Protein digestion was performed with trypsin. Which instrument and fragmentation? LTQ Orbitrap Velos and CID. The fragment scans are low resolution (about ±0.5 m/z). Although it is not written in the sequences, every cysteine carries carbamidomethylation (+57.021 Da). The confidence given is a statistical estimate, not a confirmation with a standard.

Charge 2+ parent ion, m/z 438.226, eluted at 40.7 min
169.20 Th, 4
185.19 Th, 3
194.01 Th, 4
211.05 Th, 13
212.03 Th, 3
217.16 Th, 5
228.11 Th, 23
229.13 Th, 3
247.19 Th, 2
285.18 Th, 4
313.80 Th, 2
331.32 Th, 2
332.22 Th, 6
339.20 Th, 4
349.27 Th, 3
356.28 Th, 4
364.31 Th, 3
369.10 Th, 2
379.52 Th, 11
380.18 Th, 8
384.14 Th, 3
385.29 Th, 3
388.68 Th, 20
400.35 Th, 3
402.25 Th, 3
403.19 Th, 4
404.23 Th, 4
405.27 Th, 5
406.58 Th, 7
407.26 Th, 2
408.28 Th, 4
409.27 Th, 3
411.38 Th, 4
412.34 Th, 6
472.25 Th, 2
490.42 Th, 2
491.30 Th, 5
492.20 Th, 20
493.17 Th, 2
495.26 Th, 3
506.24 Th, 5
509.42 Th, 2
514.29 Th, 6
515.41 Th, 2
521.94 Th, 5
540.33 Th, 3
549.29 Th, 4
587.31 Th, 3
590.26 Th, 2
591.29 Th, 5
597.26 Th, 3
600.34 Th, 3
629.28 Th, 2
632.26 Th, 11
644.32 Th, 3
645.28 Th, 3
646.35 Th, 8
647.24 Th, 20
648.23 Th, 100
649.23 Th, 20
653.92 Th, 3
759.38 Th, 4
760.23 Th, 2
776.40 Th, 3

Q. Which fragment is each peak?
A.
185.19,y1 +R(+10.01)
332.22,y2 +F
492.20,y3 +C
591.29,y4 +V
648.23,y5 +G
776.40,y6 +Q
388.68,y6++
228.11,b2 +VQ
285.18,b3 +G
384.14,b4 +V
759.38,y6-NH3
211.05,b2-NH3
493.17,y3 isotope
649.23,y5 isotope
760.23,y6-NH3 isotope

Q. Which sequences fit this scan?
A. VQGVCFR(+10.01), near certain

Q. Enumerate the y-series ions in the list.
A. y1, y2, y3, y4, y5 and y6.

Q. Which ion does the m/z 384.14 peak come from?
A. That's b4 at m/z 384.14, in other words the first 4 residues (VQGV), charge 1+.

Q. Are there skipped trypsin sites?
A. Missed cleavages: none.